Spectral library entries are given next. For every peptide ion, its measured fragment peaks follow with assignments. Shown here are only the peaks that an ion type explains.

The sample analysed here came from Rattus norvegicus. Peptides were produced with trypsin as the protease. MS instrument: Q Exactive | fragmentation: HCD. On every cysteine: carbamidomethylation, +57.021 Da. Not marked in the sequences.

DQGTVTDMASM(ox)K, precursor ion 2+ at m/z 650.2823
147.113 67 y1
216.098 23 a2
226.083 28 b2-H2O
227.067 31 b2-NH3
244.092 100 b2
277.121 25 y2-NH3
301.115 27 b3
381.181 35 y3
384.152 36 b4-H2O
452.216 34 y4
583.255 21 y5
698.294 28 y6
799.331 69 y7
898.404 24 y8
992.468 67 y10-CH4SO
1056.479 57 y10
Estimated probability: 98%

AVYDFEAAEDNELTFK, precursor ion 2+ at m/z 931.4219
143.118 60 a2
147.113 28 y1
171.113 77 b2
235.109 9 int DF-CO
249.124 11 int TF
251.102 9 int YD-CO
263.103 13 int DF
277.119 21 int FE
279.098 52 int YD
294.182 30 y2
334.179 10 b3
348.154 15 int FEA
378.166 16 int VYD
392.144 20 int DFE
395.228 40 y3
426.166 13 int YDF
449.204 22 b4
463.182 20 int DFEA
472.205 20 int DNEL
508.311 15 y4
555.211 13 int YDFE
725.328 11 b6
751.408 19 y6
796.356 16 b7
866.412 37 y7
867.380 89 b8
995.466 51 y8
1066.511 85 y9
1120.511 16 y10-NH3
1137.544 100 y10
1248.565 11 y11-H2O
1266.582 52 y11
1413.640 34 y12
1528.669 29 y13
1691.739 12 y14
Estimated probability: 90%